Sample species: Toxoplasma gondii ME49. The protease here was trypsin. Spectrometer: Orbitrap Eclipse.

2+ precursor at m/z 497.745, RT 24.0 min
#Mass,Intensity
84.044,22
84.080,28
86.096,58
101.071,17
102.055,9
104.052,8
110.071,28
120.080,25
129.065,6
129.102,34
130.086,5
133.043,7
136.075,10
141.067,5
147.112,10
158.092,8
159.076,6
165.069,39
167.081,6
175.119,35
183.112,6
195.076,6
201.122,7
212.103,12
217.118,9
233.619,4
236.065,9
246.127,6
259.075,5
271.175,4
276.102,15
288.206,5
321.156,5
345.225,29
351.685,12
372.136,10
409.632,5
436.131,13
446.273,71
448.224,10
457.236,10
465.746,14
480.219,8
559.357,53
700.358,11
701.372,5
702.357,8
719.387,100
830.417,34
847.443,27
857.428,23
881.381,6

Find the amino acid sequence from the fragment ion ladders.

The uncharged mass of the precursor at m/z 497.745 (2+) is 993.475 Da.

y ions in order from the C-terminus, measured from water plus a proton (19.018):
y1 175.119: +156.101 = R
y2 288.206: +113.087 = L/I
y3 345.225: +57.019 = G
y4 446.273: +101.048 = T
y5 559.357: +113.084 = L/I
y6 719.387: +160.030 = C(+57.02)
y7 847.443: +128.056 = Q
Delta mass, final y ion to intact peptide (MH+): 147.04 = M(+15.99)

b series | from N-terminus | start H+ (1.007):
b2 276.102: +275.095 = a gap that fits M(+15.99) + Q (order open)
b3 436.131: +160.029 = C(+57.02)

Match = M(+15.99)QC(+57.02)ITGLR, mass (calc.) = 993.474 Da. The masses do not tell L from I, so that choice is not read from the ladders.

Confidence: 0.99
Peak assignments:
84.044	Q-NH3 immonium
86.096	L/I immonium
101.071	Q immonium
104.052	M immonium
133.043	C(cam) immonium
141.067	internal-TG-H2O
158.092	y1-NH3+
159.076	internal-TG
175.119	y1+
212.103	b2-CH4SO+
259.075	b2-NH3+
271.175	y2-NH3+
276.102	b2+
288.206	y2+
345.225	y3+
351.685	y6-NH3++
372.136	b3-CH4SO+
436.131	b3+
446.273	y4+
465.746	precursor-CH4SO++
559.357	y5+
701.372	y6-H2O+
702.357	y6-NH3+
719.387	y6+
830.417	y7-NH3+
847.443	y7+